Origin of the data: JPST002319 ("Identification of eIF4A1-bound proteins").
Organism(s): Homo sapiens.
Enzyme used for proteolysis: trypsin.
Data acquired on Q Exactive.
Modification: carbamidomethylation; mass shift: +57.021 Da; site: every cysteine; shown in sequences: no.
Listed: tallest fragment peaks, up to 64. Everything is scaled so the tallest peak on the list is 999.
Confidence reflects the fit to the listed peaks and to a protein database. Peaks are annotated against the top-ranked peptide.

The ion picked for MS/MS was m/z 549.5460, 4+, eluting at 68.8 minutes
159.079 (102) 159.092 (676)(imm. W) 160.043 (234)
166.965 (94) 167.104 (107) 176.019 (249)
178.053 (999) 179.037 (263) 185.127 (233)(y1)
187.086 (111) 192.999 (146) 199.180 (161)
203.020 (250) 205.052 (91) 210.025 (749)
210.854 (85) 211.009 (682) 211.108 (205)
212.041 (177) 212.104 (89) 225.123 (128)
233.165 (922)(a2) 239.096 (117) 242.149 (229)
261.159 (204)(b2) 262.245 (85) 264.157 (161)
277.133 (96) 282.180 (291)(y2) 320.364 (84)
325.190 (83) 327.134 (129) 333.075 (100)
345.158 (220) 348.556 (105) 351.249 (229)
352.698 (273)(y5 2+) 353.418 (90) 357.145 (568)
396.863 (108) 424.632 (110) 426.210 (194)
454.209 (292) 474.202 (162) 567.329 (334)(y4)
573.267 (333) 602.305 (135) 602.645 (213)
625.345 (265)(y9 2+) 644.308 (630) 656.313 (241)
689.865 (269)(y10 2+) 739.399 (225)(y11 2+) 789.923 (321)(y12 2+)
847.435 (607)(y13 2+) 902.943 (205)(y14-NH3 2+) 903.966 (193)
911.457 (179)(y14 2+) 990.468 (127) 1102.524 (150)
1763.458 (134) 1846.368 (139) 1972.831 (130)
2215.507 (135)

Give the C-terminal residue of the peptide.
Residue: arginine (R).

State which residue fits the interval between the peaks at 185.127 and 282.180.
Gap of 97.053 observed, consistent with residue mass 97.053 for proline (P).

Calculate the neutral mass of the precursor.
A neutral mass of 2194.155 Da follows from (m/z − 1.00728) × 4.

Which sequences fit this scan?
FLLQDTVELR(+10.01)EHHWVPR(+10.01) (99%)

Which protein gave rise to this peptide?
Eukaryotic translation initiation factor 4 gamma 2 (EIF4G2, P78344), residues 296 to 312.

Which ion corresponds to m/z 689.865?
Ion y10 2+ is the peak at m/z 689.865: the last 10 residues (ELREHHWVPR), charge 2+.